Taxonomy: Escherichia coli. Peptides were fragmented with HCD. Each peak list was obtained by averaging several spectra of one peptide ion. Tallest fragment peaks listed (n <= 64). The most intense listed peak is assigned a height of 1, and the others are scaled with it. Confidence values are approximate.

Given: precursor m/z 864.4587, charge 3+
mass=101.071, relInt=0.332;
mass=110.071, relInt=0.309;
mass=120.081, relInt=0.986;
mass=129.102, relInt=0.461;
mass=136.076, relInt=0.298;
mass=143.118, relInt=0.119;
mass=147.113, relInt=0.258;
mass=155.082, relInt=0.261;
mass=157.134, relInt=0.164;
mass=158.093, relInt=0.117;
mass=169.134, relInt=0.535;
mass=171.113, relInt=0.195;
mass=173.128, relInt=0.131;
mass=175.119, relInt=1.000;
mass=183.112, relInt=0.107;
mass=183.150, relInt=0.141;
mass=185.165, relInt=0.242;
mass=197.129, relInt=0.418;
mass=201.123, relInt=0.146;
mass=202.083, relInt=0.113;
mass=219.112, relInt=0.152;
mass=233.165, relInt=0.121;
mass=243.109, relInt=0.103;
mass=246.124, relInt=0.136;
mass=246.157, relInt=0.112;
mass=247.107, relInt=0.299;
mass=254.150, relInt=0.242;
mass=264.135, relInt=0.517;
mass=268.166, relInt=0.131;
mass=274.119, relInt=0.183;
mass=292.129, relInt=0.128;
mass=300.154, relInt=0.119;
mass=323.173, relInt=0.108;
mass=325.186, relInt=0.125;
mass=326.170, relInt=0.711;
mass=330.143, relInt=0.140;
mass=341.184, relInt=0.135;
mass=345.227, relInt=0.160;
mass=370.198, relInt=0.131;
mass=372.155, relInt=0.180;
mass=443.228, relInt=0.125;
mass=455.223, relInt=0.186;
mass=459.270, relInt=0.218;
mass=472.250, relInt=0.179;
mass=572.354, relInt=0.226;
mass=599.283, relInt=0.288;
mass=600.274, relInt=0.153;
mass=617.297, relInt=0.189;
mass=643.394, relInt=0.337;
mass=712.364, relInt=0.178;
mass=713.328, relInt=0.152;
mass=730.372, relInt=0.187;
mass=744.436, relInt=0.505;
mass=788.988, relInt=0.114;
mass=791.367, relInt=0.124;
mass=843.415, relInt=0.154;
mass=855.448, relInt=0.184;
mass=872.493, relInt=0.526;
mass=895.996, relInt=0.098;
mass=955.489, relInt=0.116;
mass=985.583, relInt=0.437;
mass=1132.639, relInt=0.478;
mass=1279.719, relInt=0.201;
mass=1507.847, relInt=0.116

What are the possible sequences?
QYPVEIPGVSNQFFLQTALNAVR (secure)

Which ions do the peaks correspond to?
ion	m/z
a1	101.071
Imm-F	120.081
Imm-Y	136.076
internal AV-CO	143.118
internal PG	155.082
y1-NH3	158.093
internal PV-CO	169.134
internal AV	171.113
y1	175.119
internal PV	197.129
internal SN	202.083
internal NQ	243.109
internal PGV	254.150
a2	264.135
internal IPG	268.166
b2-H2O	274.119
b2	292.129
internal PVE	326.170
internal SNQ	330.143
internal PGVS	341.184
y3	345.227
b3-NH3	372.155
internal PGVSN	455.223
y4	459.270
y5	572.354
b5-H2O	599.283
b5-NH3	600.274
b5	617.297
y6	643.394
b6-H2O	712.364
b6	730.372
y7	744.436
y8	872.493
y9	985.583
y10	1132.639
y11	1279.719

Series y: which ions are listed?
y1, y3, y4, y5, y6, y7, y8, y9, y10 and y11.

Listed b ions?
b2, b5 and b6.